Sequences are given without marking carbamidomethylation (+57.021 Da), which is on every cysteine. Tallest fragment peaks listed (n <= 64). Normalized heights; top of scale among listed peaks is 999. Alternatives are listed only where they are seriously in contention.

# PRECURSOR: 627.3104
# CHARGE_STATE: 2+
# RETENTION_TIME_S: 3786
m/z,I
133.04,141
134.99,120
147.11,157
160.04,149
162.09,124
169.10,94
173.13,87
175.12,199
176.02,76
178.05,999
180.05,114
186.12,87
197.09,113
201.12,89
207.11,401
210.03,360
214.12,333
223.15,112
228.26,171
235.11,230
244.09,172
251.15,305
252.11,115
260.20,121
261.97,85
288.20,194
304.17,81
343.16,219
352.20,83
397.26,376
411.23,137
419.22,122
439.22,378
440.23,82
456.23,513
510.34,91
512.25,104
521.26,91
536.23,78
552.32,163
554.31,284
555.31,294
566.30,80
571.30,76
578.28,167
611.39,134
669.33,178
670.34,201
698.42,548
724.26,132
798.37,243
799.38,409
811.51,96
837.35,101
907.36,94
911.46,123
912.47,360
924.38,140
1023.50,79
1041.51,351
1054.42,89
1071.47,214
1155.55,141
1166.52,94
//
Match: VNELEDHEIR
ID confidence: 99%
Lower-ranked matches: none found
Modified residues: none; Theoretical neutral mass: 1252.6048 Da; Precursor mass error: +1.2 ppm; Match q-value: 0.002; Peptide ends: one end was not made by the enzyme
Explained peaks:
y1 175.12
a2 186.12
b2-NH3 197.09
b2 214.12
y2 288.20
b3 343.16
b4-NH3 439.22
y7++ 456.23
y4 554.31
y5 669.33
y6 798.37
y7 911.46

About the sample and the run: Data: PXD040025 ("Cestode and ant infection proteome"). Species sampled: Temnothorax nylanderi. The protease used was trypsin. Fragmentation was carried out by HCD, with Q Exactive HF as the instrument.